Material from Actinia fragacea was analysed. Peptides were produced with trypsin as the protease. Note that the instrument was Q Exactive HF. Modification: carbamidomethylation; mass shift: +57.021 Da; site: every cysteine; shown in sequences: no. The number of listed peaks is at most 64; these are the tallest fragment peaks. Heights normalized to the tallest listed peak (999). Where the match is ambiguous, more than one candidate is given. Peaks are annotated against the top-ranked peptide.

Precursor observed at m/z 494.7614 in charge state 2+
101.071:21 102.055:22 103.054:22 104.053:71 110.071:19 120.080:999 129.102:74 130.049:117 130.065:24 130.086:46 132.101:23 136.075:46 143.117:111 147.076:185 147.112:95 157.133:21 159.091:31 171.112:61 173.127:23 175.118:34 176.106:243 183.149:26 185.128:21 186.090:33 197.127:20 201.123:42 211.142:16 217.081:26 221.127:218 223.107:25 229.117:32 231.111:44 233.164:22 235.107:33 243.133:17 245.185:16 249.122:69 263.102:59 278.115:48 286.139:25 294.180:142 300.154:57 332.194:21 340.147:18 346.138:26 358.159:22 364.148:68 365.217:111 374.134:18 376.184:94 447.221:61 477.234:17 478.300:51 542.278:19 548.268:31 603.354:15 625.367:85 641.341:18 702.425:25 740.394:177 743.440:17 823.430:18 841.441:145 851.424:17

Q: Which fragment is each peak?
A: 147.112 [y_1]; 294.180 [y_2]; 365.217 [y_3]; 478.300 [y_4]; 625.367 [y_5]; 740.394 [y_6]; 841.441 [y_7]; 249.122 [b_2]; 364.148 [b_3]; 129.102 [y_1-H2O]; 130.086 [y_1-NH3]; 823.430 [y_7-H2O]; 231.111 [b_2-H2O]; 346.138 [b_3-H2O]; 221.127 [a_2]; 157.133 [LA-CO internal]; 185.128 [LA internal]; 217.081 [TD internal]; 235.107 [DF-CO internal]; 263.102 [DF internal]; 332.194 [FLA internal]; 376.184 [DFL internal]; 447.221 [DFLA internal]; 477.234 [TDFL internal]; 120.080 [imm. F]

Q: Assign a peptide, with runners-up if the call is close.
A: FTDFLAFK (confident, 99%)

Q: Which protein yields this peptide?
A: ADP-ribosylation factor-like protein 2-binding protein (LOC116289507, A0A6P8H9U3, Actinia tenebrosa), residues 119 to 126.